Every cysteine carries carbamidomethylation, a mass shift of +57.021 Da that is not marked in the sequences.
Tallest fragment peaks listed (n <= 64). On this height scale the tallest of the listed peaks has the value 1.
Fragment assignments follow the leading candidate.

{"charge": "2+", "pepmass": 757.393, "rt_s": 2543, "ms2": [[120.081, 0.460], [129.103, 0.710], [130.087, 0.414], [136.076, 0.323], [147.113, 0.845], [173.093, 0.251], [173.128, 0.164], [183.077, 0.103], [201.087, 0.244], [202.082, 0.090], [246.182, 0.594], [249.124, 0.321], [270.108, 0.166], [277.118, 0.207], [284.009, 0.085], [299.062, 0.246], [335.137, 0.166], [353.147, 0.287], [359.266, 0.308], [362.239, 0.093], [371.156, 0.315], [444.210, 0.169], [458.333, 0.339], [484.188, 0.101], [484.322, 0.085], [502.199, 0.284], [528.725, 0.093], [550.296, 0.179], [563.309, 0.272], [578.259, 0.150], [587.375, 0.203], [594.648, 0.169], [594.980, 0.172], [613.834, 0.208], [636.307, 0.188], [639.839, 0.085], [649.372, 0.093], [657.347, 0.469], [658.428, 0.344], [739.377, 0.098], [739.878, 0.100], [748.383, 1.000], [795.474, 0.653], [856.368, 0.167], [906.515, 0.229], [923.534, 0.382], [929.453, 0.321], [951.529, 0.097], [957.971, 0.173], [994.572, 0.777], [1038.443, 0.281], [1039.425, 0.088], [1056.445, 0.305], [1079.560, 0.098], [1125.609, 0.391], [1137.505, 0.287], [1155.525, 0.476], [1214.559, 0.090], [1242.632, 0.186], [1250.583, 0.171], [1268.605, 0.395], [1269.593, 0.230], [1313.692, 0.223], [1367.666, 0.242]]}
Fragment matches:
  129.103 y1-18
  130.087 y1-17
  147.113 y1
  173.093 a2
  183.077 b2-18
  201.087 b2
  246.182 y2
  270.108 b3-18
  359.266 y3
  371.156 b4-18
  458.333 y4
  502.199 b5-18
  528.725 b10^2
  563.309 y10^2
  578.259 b11^2
  587.375 y5
  613.834 y11^2
  657.347 y12^2
  748.383 p-18^2
  795.474 y7
  856.368 b8
  906.515 y8-17
  923.534 y8
  994.572 y9
  1039.425 b10-17
  1056.445 b10
  1125.609 y10
  1137.505 b11-18
  1250.583 b12-18
  1268.605 b12
  1313.692 y12
  1367.666 b13
Peptide matches: {"EASTMAQHAEVLVK": 0.99}
PTMs: none
Chemical formula: C64H108N18O22S
Intensity explained: 65%
Measured neutral mass: 1512.771 Da

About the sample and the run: The sample was taken from Homo sapiens. The method of fragmentation was HCD.